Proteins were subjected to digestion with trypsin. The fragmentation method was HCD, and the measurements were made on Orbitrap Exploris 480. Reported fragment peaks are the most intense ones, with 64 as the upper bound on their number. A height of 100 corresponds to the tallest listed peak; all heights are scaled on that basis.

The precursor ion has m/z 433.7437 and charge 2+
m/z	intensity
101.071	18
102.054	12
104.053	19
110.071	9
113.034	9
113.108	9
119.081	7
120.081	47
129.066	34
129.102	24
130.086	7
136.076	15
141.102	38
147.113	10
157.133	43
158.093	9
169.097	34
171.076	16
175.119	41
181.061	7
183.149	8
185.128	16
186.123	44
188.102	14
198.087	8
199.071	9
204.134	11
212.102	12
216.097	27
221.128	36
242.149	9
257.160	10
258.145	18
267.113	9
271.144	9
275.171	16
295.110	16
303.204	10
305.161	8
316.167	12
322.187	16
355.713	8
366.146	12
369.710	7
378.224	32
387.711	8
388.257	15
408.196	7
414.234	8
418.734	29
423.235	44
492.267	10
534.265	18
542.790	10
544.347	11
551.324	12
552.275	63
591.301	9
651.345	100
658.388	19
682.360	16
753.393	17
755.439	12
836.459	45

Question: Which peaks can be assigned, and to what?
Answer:
- y1, 147.113
- y2, 275.171
- y3, 388.257
- y4, 551.324
- y5, 682.360
- y6, 753.393
- b2, 185.128
- b3, 316.167
- y1-H2O, 129.102
- y1-NH3, 130.086
- y2-H2O, 257.160
- y2-NH3, 258.145
- a2, 157.133
- immonium Q, 101.071
- immonium M, 104.053
- immonium Y, 136.076

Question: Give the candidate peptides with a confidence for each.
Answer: LAMYLQK (confident)

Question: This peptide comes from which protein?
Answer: Glycine--tRNA ligase alpha subunit (glyQ, Q1LR92), residues 165 to 171.

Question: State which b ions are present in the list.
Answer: b2 and b3.

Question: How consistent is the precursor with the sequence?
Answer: Compared with the calculated m/z (433.7439), the error amounts to -0.4 ppm.